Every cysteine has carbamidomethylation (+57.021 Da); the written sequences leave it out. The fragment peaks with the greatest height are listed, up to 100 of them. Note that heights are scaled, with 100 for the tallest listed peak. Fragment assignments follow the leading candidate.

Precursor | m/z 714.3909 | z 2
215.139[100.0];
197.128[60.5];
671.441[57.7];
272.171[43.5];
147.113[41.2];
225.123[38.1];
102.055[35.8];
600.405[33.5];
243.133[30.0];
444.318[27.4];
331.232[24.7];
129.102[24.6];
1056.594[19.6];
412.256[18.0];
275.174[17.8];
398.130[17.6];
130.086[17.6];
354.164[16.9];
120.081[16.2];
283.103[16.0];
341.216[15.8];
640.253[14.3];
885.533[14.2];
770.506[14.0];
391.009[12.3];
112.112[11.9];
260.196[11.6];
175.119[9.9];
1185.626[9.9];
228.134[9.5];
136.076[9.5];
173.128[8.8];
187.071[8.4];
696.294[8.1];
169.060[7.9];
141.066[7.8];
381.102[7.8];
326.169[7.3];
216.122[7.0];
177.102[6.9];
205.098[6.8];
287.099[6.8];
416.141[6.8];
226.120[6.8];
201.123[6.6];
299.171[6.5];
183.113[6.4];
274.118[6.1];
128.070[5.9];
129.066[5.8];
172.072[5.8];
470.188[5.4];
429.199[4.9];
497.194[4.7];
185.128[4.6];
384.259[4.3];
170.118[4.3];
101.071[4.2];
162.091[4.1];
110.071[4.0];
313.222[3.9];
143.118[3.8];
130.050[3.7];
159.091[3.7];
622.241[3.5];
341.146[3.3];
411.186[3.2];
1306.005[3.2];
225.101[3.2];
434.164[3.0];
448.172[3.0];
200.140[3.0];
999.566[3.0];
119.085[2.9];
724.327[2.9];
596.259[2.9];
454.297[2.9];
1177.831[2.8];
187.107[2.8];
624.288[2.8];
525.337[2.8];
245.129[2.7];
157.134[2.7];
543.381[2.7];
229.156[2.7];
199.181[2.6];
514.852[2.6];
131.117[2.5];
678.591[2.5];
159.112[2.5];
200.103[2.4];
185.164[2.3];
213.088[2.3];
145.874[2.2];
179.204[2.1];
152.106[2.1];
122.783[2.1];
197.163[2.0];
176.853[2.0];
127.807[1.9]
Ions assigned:
147.113 y1 +K
260.196 y2 +I
331.232 y3 +A
444.318 y4 +L
543.381 y5 +V
600.405 y6 +G
671.441 y7 +A
770.506 y8 +V
885.533 y9 +D
999.566 y10 +N
1056.594 y11 +G
1185.626 y12 +E
243.133 b2 +EL
429.199 b4 +EG
129.102 y1-H2O
130.086 y1-NH3
313.222 y3-H2O
225.123 b2-H2O
354.164 b3-H2O
411.186 b4-H2O
640.253 b6-H2O
102.055 a1
215.139 a2
101.071 int. AG-CO
129.066 int. AG
157.134 int. LA-CO
169.060 int. EG-H2O
172.072 int. GN
185.128 int. LA
187.071 int. EG
228.134 int. VAG
287.099 int. GND
341.216 int. AGVL
416.141 int. EGND
Plausible peptides:
- ELEGNDVAGVLAIK: high, 99%
Chemical formula: C62H106N16O22 | Calculated mass: 1426.7668 Da | Precursor mass error: +0.3 ppm | Explained intensity: 58% | Bonds covered: 12 of 13 | Neutral mass: 1426.767 Da | Residues whose order the peaks leave open: E1-L2

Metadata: Source species: Saccharomycopsis capsularis. Sample details: strain: CBS5638; material: cells; time: 3 days (vegetative growth); medium: YPD agar. Cleaved with trypsin. Acquired on Q Exactive. The software merged each recognised isotope cluster into one peak at charge 1.